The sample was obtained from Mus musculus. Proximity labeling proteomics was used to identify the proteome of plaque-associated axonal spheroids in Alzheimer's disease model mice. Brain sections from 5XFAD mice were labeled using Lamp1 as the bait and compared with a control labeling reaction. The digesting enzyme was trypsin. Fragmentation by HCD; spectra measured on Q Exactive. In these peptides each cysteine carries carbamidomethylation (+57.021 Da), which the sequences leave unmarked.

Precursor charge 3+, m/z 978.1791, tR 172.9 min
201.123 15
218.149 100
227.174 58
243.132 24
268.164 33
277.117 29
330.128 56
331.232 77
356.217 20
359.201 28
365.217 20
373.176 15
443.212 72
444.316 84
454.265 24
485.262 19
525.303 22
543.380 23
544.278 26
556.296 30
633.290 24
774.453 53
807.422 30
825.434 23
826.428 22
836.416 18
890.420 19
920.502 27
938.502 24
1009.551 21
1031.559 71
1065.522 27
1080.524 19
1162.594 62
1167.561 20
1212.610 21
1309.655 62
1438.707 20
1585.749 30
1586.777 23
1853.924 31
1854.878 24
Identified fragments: y2 +AK = 218.15, y3 +L = 331.23, y4 +L = 444.32, y5 +V = 543.38, y7 +CA = 774.45, y9 +EQ = 1031.56, y10 +M = 1162.59, y11 +F = 1309.66, y12 +E = 1438.71, y13 +F = 1585.75, b2 +II = 227.17, b3 +E = 356.22, b4 +E = 485.26, b5 +A = 556.30, b8 +PAT = 825.43, b9 +I = 938.50, b10 +A = 1009.55, y2-NH3 = 201.12, b8-H2O = 807.42, b9-H2O = 920.50, int. IE = 243.13, int. PAV = 268.16, int. FE = 277.12, int. EEA = 330.13, int. IEEA = 443.21, int. PATIA = 454.27, int. PATIAA = 525.30, int. PAVFE = 544.28
First choice: IIEEAPATIAAPAVFEFMEQCAVLLAK, probability 99%
Molecular formula: C134H214N30O39S2
Calculated mass: 2931.5126 Da
Precursor mass error: +1.0 ppm
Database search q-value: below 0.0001
Source protein: Acetyl-CoA carboxylase 2 (Acacb, E9Q4Z2)
Protein's organism: Mus musculus
Order not shown by the fragments: P6-T8, A11-V14, E19-Q20, C21-A22, A26-K27